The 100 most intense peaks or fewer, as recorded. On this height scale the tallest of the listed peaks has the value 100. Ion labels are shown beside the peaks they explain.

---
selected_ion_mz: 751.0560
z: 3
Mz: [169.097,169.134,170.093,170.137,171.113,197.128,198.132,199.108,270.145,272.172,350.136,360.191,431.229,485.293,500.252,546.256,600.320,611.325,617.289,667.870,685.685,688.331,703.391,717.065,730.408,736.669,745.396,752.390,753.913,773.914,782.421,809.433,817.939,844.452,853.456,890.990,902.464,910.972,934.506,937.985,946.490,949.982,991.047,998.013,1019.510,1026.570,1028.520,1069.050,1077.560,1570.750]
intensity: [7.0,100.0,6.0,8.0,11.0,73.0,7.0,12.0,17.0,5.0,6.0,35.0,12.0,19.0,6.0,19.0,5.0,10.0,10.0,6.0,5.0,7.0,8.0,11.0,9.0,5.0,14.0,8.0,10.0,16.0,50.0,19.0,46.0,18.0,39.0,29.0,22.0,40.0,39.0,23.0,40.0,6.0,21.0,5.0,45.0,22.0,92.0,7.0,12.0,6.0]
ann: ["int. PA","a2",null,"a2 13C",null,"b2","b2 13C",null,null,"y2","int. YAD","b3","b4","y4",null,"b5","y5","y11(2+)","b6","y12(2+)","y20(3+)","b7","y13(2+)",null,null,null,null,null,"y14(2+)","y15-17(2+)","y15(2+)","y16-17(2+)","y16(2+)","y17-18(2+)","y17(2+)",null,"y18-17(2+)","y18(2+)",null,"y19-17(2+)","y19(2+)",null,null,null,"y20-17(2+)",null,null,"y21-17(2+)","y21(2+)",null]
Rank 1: PVYADAAGTALPAARPEDGRPR (confidence 99%)
Mods: none
Monoisotopic mass: 2250.1505 Da
Precursor error: -1.9 ppm
Intensity explained: 70%
Protein match: BTB/POZ domain-containing protein 17 (Btbd17, Q9DB72)
Species: Mus musculus
Residues the ladder does not order: P12-E17, G19-R20, P21-R22

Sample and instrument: The sample was sourced from Mus musculus. Experimental condition: material: brain. The protease used was trypsin. Measured on Q Exactive.